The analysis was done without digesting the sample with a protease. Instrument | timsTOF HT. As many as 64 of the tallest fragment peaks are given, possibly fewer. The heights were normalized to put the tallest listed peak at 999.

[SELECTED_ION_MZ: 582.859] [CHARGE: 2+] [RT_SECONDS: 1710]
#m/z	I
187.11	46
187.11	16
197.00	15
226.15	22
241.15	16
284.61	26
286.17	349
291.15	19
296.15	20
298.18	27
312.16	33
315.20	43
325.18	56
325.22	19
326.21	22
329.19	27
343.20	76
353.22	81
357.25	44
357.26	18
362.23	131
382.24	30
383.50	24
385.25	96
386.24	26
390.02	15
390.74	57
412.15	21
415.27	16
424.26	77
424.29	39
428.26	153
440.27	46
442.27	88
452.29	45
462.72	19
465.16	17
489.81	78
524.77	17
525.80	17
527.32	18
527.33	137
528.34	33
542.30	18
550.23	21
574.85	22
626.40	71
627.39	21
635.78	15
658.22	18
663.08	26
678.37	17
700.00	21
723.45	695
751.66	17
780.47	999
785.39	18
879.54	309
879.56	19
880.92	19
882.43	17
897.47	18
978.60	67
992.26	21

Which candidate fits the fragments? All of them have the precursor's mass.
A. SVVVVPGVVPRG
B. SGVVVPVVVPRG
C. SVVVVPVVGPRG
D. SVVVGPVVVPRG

(D)
How many b and y ions match? 12 for A, 8 for B, 10 for C and 16 for D.

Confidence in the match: very strong
Labelled peaks:
  329.19 y3
  428.26 y4
  527.33 y5
  626.40 y6
  723.45 y7
  362.23 y7++
  780.47 y8
  390.74 y8++
  879.54 y9
  440.27 y9++
  978.60 y10
  489.81 y10++
  187.11 b2
  286.17 b3
  385.25 b4
  442.27 b5
  312.16 y3-NH3
  424.26 b5-H2O
  357.25 a4
  353.22 VVGP internal